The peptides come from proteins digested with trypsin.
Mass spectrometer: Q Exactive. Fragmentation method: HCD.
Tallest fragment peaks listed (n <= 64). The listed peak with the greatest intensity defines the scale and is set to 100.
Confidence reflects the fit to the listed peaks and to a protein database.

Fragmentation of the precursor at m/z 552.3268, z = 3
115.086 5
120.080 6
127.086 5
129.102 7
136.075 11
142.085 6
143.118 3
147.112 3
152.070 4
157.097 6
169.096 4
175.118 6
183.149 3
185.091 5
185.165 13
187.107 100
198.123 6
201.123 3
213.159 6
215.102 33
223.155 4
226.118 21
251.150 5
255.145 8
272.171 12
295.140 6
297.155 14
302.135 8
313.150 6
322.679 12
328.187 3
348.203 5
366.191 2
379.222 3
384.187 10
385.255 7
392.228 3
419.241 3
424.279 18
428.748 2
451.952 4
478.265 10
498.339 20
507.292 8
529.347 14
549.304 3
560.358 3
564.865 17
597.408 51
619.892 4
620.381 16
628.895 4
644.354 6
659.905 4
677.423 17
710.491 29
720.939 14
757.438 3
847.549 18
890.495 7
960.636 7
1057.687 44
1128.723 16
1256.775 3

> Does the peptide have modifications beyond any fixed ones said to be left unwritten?
The answer is no.

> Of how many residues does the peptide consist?
Peptide length = 15 residues.

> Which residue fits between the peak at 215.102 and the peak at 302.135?
The spacing of 87.033 matches serine (S), whose residue mass is 87.032.

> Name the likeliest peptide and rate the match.
DVSPQAPIHIVIIPR (0.99)

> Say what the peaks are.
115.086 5 ?
120.080 6 ?
127.086 5 ?
129.102 7 ?
136.075 11 ?
142.085 6 ?
143.118 3 ?
147.112 3 ?
152.070 4 ?
157.097 6 int. SP-CO
169.096 4 int. AP
175.118 6 y1
183.149 3 ?
185.091 5 int. SP
185.165 13 ?
187.107 100 a2
198.123 6 int. PQ-CO
201.123 3 ?
213.159 6 ?
215.102 33 b2
223.155 4 int. IH-CO
226.118 21 int. PQ
251.150 5 int. IH
255.145 8 y2-NH3
272.171 12 y2
295.140 6 int. SPQ-H2O
297.155 14 int. PQA
302.135 8 b3
313.150 6 int. SPQ
322.679 12 ?
328.187 3 ?
348.203 5 int. PIH
366.191 2 ?
379.222 3 ?
384.187 10 int. SPQA
385.255 7 y3
392.228 3 ?
419.241 3 int. APIH
424.279 18 y7++
428.748 2 ?
451.952 4 y12+++
478.265 10 ?
498.339 20 y4
507.292 8 int. PQAPI
529.347 14 y9++
549.304 3 ?
560.358 3 int. PIHIV
564.865 17 y10++
597.408 51 y5
619.892 4 ?
620.381 16 y11-NH3++
628.895 4 y11++
644.354 6 int. PQAPIH
659.905 4 ?
677.423 17 y12++
710.491 29 y6
720.939 14 y13++
757.438 3 ?
847.549 18 y7
890.495 7 ?
960.636 7 y8
1057.687 44 y9
1128.723 16 y10
1256.775 3 y11
Likely also present: VIDLLAPYAK/2 at m/z 551.83, with y1 at 147.112; b2 at 213.159; b3 at 328.187; y4 at 478.265; y5 at 549.304; y8 at 890.495